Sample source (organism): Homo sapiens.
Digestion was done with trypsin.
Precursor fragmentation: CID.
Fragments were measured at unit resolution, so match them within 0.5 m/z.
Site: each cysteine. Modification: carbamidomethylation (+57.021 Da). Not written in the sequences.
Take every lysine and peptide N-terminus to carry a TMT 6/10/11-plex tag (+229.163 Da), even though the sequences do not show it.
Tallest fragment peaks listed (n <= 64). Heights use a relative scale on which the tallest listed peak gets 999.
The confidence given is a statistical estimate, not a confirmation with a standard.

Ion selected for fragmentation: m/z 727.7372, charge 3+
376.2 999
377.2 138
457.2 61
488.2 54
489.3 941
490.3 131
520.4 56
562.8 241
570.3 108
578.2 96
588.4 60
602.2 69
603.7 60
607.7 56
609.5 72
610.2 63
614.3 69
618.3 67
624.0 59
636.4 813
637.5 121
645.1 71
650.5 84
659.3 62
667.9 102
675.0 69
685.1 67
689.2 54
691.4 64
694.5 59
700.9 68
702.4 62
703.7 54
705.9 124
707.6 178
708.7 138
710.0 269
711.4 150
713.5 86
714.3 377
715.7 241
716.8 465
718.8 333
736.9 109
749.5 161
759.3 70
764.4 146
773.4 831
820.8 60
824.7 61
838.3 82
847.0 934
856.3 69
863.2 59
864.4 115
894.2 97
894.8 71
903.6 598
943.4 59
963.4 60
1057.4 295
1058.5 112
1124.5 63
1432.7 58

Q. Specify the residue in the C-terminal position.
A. Lysine, i.e. K.

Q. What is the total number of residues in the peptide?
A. Peptide length = 15 residues.

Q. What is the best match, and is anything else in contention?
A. QVLDGNSNPYDIFLK (99%)

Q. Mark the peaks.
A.
  376.2 y1
  489.3 y2
  636.4 y3
  749.5 y4
  864.4 y5
  1124.5 y7
  562.8 y7^2+
  457.2 b2
  570.3 b3
  856.3 b6
  943.4 b7
  1057.4 b8
  578.2 b9^2+
  659.3 b10^2+
  1432.7 b11
  716.8 b11^2+
  773.4 b12^2+
  847.0 b13^2+
  903.6 b14^2+
  618.3 y3-18
  711.4 y10-18^2+
  650.5 b10-18^2+
  764.4 b12-18^2+
  714.3 a5
  377.2 y1 isotope
  490.3 y2 isotope
  637.5 y3 isotope
  1058.5 b8 isotope

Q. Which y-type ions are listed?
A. y1, y2, y3, y4, y5 and y7.

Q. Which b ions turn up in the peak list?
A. b2, b3, b6, b7, b8, b9, b10, b11, b12, b13 and b14.

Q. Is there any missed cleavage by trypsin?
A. None were missed.